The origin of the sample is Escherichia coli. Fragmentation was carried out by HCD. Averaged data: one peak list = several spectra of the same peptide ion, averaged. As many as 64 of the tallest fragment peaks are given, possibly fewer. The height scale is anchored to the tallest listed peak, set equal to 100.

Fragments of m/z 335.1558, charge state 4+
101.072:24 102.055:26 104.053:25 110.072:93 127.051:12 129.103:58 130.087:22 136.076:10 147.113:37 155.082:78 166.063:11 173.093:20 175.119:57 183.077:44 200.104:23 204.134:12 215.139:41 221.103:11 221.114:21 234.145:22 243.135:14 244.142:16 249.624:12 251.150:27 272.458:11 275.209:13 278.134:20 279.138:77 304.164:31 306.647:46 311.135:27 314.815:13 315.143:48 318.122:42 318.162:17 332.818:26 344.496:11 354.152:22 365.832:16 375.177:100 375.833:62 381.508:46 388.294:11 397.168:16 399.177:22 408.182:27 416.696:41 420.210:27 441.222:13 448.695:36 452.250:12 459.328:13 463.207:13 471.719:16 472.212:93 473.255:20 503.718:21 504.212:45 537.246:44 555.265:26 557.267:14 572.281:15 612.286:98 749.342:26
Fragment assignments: y1 at 175.12, y2 at 304.16, y3 at 441.22, y3^2 at 221.11, y4^2 at 249.62, y5 at 555.27, y5^2 at 278.13, y6 at 612.29, y6^2 at 306.65, y7 at 749.34, y7^2 at 375.18, y8^2 at 448.70, y10^3 at 365.83, b2 at 243.14, y5-H2O at 537.25, y8-CH4SO^2 at 416.70, y9-H2O^2 at 503.72, y9-NH3^2 at 504.21, a2 at 215.14, Imm-Q at 101.07, Imm-E at 102.06, Imm-M at 104.05, Imm-H at 110.07
Peptide call: IEAQM(ox)HGGGHER [99%]
Mods: oxidation on M5; Elemental formula: C53H84N20O19S; Calculated mass: 1336.5942 Da; Matched intensity: 44%; Bond coverage: 9 of 11; Protein: Cysteine desulfurase IscS (iscS, P0A6B7); Taxon: Escherichia coli